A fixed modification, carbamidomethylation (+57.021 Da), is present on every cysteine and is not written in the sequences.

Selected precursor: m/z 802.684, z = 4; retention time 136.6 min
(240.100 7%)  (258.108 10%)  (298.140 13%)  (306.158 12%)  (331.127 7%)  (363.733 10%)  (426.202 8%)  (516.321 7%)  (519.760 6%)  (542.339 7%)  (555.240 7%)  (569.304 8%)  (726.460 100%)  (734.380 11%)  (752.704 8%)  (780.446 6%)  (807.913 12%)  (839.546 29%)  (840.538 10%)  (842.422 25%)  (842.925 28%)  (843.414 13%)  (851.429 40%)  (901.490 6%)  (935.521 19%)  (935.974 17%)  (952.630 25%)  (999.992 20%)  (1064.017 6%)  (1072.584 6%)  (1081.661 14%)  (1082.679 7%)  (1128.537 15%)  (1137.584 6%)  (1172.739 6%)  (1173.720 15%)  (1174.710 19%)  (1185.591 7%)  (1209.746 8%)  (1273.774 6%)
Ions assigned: y4 (516.321), y6 +PL (726.460), y6++ (363.733), y7 +L (839.546), y8 +L (952.630), y9 +E (1081.661), y10 +Q (1209.746), b3 +PAH (306.158), b10++ (519.760), b11 +V (1137.584), b11++ (569.304), b14++ +LGC (734.380), b15++ +F (807.913), b16++ +S (851.429), b19++ +PAE (999.992), b20++ +Q (1064.017), b21++ +E (1128.537), b21+++ (752.704), b16-H2O++ (842.422), b16-NH3++ (842.925), PAEQ internal (426.202)
Sequence: PAHPEAVQAHVLGCFSPAEQELLPLLLDR
Reliability: strong
Modifications: only the fixed ones
Theoretical neutral mass: 3206.6547 Da
Explained intensity: 68%
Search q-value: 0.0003
Precursor neutral mass: 3206.707 Da
Order not fixed by the main ion series: P1-H3, P4-H10, L12-C14, P17-E19, P24-L25, L26-R29

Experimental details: Species of origin: Homo sapiens. Conditions of this sample: strain: HK-2; material: cells; treatment: sodium oxalate. Peptides were produced with trypsin as the protease. Mass spectrometer: Q Exactive. Fragmentation method: HCD.